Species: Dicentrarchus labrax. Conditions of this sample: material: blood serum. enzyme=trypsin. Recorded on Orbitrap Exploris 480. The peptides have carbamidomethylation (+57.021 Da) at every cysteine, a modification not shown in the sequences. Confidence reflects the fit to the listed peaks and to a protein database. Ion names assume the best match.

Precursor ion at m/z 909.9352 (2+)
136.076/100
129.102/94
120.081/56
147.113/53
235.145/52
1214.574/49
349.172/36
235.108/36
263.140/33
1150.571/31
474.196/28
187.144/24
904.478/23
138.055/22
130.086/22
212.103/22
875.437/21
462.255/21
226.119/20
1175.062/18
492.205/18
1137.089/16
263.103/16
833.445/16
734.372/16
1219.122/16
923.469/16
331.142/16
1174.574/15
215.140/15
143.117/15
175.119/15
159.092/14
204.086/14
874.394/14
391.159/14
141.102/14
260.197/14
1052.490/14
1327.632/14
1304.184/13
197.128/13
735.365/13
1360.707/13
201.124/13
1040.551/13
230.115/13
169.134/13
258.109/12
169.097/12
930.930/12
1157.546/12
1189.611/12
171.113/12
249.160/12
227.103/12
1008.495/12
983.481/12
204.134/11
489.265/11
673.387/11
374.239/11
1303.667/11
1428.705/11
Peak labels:
147.11,y1
349.17,y3
462.26,y4
923.47,y8
1157.55,y10
1214.57,y11
1428.71,y13
263.10,b2
391.16,b3
492.21,b4
129.10,y1-H2O
130.09,y1-NH3
1052.49,y9-H2O
1150.57,y11-CH4SO
474.20,b4-H2O
235.11,a2
120.08,imm. F
Putative peptide: DFQTLGSM[Oxidation]FNSIISDK
P(correct): 99%
PTMs: oxidation on M8
Elemental formula: C79H123N19O28S
Calculated mass: 1817.8506 Da
Precursor mass error: +2.9 ppm
Bond coverage: 9 of 15
Protein: C3/C5 convertase (si:ch1073-280e3.1, A0A8C4IF69)
Measured neutral mass: 1817.856 Da
Residues whose order the peaks leave open: D1-F2, S7-M8, F9-I12, S14-D15